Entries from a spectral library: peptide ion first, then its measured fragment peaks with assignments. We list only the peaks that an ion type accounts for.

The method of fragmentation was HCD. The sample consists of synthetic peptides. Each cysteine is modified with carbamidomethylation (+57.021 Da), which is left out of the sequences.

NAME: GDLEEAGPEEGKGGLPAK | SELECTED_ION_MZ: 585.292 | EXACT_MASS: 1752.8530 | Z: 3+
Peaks
129.102 0.15 y1-H2O
130.086 0.08 y1-NH3
147.113 0.18 y1
155.081 0.05 GP internal
173.056 0.07 b2
201.123 0.08 y2-NH3
215.139 0.15 LE-CO internal
218.150 0.08 y2
227.102 0.09 PE internal
241.082 0.07 EE-H2O internal
243.134 0.22 LE internal
259.092 0.08 EE internal
284.123 0.10 GPE internal
286.139 0.19 b3
315.203 0.51 y3
356.145 0.06 PEE internal
372.177 0.06 LEE internal
415.181 0.07 b4
541.796 0.54 y11²⁺
561.301 0.06 y12-H2O²⁺
570.306 1.00 y12²⁺
605.825 0.74 y13²⁺
661.341 0.36 y14-H2O²⁺
670.343 0.47 y14²⁺
725.863 0.22 y15-H2O²⁺
727.448 0.27 y8
734.868 0.30 y15²⁺
856.488 0.17 y9
985.532 0.08 y10
1082.584 0.10 y11
1139.603 0.08 y12
Probability: 99%

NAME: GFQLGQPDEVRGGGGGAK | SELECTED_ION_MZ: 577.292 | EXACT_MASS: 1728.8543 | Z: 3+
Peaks
120.081 0.40 F immonium
129.066 0.09 GA internal
129.102 0.26 y1-H2O
130.086 0.16 y1-NH3
147.113 0.19 y1
177.102 0.67 a2
186.087 0.18 GQ internal
205.097 0.22 b2
213.087 0.05 PD internal
299.171 0.12 QLG internal
333.155 0.21 b3
342.129 0.06 PDE internal
379.717 0.08 y9²⁺
444.239 0.14 y10²⁺
501.752 0.05 y11²⁺
503.258 0.14 b5
541.270 0.07 y12-H2O²⁺
541.765 0.06 y12-NH3²⁺
550.278 1.00 y12²⁺
605.302 0.09 b11-H2O²⁺
605.796 0.20 b11-NH3²⁺
634.307 0.05 b12-NH3²⁺
642.818 0.19 b12²⁺
699.359 0.08 y15²⁺
758.426 0.10 y9
887.469 0.12 y10
1002.494 0.10 y11
1082.526 0.06 y12-NH3
1099.549 0.60 y12
Probability: 99%

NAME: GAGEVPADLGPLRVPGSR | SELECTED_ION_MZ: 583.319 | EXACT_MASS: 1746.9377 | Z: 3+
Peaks
129.066 0.02 b2
159.077 0.02 GE-CO internal
175.119 0.02 y1
186.087 0.03 b3
187.071 0.09 GE internal
229.119 0.01 EV internal
258.108 0.02 AGE internal
284.124 0.02 PAD internal
286.140 0.04 GEV internal
287.135 0.03 a4
297.119 0.02 b4-H2O
315.130 0.07 b4
386.203 0.04 a5
396.186 0.02 b5-H2O
414.197 0.03 b5
416.225 0.02 y4
469.780 0.02 y9²⁺
526.322 0.23 y10²⁺
577.315 0.02 parent-H2O³⁺
619.355 0.04 y12²⁺
658.876 0.02 y13-H2O²⁺
659.372 0.04 y13-NH3²⁺
667.880 1.00 y13²⁺
717.415 0.17 y14²⁺
781.935 0.02 y15²⁺
810.448 0.09 y16²⁺
921.529 0.02 y9-NH3
Probability: 99%

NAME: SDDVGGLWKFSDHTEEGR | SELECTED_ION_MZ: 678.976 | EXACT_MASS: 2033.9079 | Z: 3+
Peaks
110.071 0.27 H immonium
120.081 0.23 F immonium
159.092 0.97 W immonium
175.071 0.22 a2
175.120 0.17 y1
203.066 0.51 b2
228.135 0.12 GGL internal
232.140 0.26 y2
315.181 0.15 WK internal
318.093 1.00 b3
361.183 0.16 y3
414.214 0.12 GGLW internal
490.225 0.14 y4
539.234 0.10 y9²⁺
591.272 0.35 y5
603.282 0.21 y10²⁺
696.320 0.10 y11²⁺
728.333 0.58 y6
809.884 0.11 y14²⁺
843.354 0.12 y7
930.389 0.36 y8
1059.444 0.11 y9-H2O
1077.459 0.65 y9
Probability: 99%

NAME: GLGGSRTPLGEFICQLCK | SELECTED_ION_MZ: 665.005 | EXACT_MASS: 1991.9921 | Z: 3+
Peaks
120.081 0.27 F immonium
129.102 0.09 y1-H2O
130.086 0.05 y1-NH3
133.043 0.05 C(cam) immonium
143.118 0.72 a2
147.113 0.10 y1
171.113 0.13 b2
289.096 0.08 CQ internal
307.143 0.28 y2
402.180 0.11 ICQ internal
420.229 0.15 y3
513.269 0.06 b11²⁺
530.277 0.05 y4-H2O
531.258 0.06 y4-NH3
548.285 0.08 y4
629.333 0.05 b7
659.000 0.05 parent-H2O³⁺
708.316 0.51 y5
726.392 0.06 b8
821.401 0.25 y6
839.477 0.09 b9
854.934 0.05 y14²⁺
883.437 0.10 y15²⁺
896.495 0.08 b10
902.943 0.07 y16-H2O²⁺
903.442 0.10 y16-NH3²⁺
911.951 1.00 y16²⁺
968.469 0.17 y7
997.546 0.05 a11
1025.537 0.30 b11
1144.615 0.05 a12
1154.539 0.11 y9
1172.603 0.13 b12
Probability: 99%